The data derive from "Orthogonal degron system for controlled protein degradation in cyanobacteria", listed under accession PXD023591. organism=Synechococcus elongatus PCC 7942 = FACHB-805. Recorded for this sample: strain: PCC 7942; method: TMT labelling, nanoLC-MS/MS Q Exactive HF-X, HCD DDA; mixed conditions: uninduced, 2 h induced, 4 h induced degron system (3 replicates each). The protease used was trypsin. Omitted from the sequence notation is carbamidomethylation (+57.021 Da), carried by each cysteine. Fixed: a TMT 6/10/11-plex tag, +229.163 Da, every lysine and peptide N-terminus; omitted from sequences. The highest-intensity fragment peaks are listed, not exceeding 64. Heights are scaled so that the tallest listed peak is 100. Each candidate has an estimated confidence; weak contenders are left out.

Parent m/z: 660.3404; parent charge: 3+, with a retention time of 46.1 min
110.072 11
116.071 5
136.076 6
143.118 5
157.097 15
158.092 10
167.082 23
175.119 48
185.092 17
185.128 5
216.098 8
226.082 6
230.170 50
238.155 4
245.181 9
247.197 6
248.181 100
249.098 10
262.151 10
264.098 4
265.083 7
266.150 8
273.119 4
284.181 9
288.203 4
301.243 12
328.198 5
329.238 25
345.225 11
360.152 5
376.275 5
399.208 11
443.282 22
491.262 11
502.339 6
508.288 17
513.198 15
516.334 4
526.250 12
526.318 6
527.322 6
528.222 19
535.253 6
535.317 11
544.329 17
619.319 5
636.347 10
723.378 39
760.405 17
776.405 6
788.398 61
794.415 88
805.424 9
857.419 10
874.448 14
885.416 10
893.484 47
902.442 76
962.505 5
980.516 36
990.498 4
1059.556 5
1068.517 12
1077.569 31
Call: VNTDENPSVASQYGIR
Posterior probability: 99%
Mods: only the fixed ones
Calculated monoisotopic mass: 1977.9959 Da
Precursor mass error: +1.8 ppm
Backbone bonds with an ion: 14 of 15
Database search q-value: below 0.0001
Source protein: Thioredoxin 1 (trxA, P12243)
Taxon: Synechococcus elongatus
Measured neutral mass: 1977.999 Da
Stretches of unproven order: D4-E5
Fragment matches:
y7	794.415
b6	902.442
b5	788.398
intact tag	230.170
y1	175.119
y8	893.484
y6	723.378
y9	980.516
y10	1077.569
b1	329.238
internal PS-H2O	167.082
b2	443.282
b3	544.329
y4	508.288
internal PS	185.092
a5	760.405
internal PS-CO	157.097
a6	874.448
b8-H2O	1068.517
a1	301.243
y3	345.225
y4-NH3	491.262
y5	636.347
y1-NH3	158.092
b6-NH3	885.416
internal NT	216.098
Y immonium	136.076
y7-H2O	776.405
b3-H2O	526.318
y5-NH3	619.319
y3-NH3	328.198
y10-H2O	1059.556
y9-H2O	962.505
a3	516.334
y2	288.203